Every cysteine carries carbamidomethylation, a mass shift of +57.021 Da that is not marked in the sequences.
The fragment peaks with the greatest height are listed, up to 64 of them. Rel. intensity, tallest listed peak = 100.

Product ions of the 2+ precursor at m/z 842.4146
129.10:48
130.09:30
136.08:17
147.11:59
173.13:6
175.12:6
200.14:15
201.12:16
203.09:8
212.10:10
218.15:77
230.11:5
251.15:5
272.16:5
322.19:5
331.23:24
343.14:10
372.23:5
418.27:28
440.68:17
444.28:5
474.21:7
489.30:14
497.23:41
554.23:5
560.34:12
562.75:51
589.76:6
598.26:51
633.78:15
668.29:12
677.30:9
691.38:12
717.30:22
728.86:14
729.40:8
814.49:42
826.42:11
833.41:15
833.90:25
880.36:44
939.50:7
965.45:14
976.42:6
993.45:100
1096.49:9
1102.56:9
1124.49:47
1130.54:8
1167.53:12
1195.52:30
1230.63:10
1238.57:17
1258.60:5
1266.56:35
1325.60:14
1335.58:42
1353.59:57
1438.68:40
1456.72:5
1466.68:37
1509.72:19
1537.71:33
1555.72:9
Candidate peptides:
1. RGMENEYIMAASLAK: 0.99
PTMs: none
Elemental formula: C71H118N20O23S2
Error: +1.6 ppm
Intensity explained: 87%
Bonds covered: 10 of 14
Residues whose order the peaks leave open: R1-E4, N5-E6
Explained peaks: 147.11 (y1); 218.15 (y2); 331.23 (y3); 418.27 (y4); 489.30 (y5); 560.34 (y6); 691.38 (y7); 474.21 (b4); 717.30 (b6); 880.36 (b7); 440.68 (b7++); 993.45 (b8); 497.23 (b8++); 1124.49 (b9); 562.75 (b9++); 1195.52 (b10); 598.26 (b10++); 1266.56 (b11); 633.78 (b11++); 1353.59 (b12); 677.30 (b12++); 1466.68 (b13); 1537.71 (b14); 129.10 (y1-H2O); 130.09 (y1-NH3); 200.14 (y2-H2O); 201.12 (y2-NH3); 1509.72 (y14-H2O); 976.42 (b8-NH3); 589.76 (b10-NH3++); 1335.58 (b12-H2O); 668.29 (b12-H2O++); 965.45 (a8); 1096.49 (a9); 1167.53 (a10); 1238.57 (a11); 1325.60 (a12); 1438.68 (a13); 833.41 (precursor-H2O++); 833.90 (precursor-NH3++); 203.09 (internal MA); 212.10 (internal AAS-H2O); 230.11 (internal AAS); 272.16 (internal ASL); 136.08 (immonium Y)

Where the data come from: Experimental condition: organism: Metallosphaera javensis; material: whole cells; treatment: none (host monoculture). Proteins were cut into peptides with trypsin. MS instrument: Orbitrap Exploris 480 | fragmentation: HCD.